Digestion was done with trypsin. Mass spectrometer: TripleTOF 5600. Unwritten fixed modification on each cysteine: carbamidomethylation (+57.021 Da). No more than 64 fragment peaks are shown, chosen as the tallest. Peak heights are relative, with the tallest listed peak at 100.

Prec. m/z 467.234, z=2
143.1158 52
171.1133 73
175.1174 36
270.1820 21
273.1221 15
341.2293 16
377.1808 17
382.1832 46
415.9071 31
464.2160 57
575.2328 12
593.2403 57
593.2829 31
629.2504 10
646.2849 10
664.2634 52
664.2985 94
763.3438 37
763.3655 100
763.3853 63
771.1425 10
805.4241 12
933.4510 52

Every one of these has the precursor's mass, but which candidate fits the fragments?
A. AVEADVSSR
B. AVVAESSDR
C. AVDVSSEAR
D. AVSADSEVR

B

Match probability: 99%
Peak assignments: 143.1158 is a2 | 171.1133 is b2 | 175.1174 is y1 | 270.1820 is b3 | 273.1221 is y2-NH3 | 377.1808 is y3 | 382.1832 is y7^2 | 464.2160 is y4 | 575.2328 is y5-H2O | 646.2849 is y6-H2O | 664.2985 is y6 | 763.3655 is y7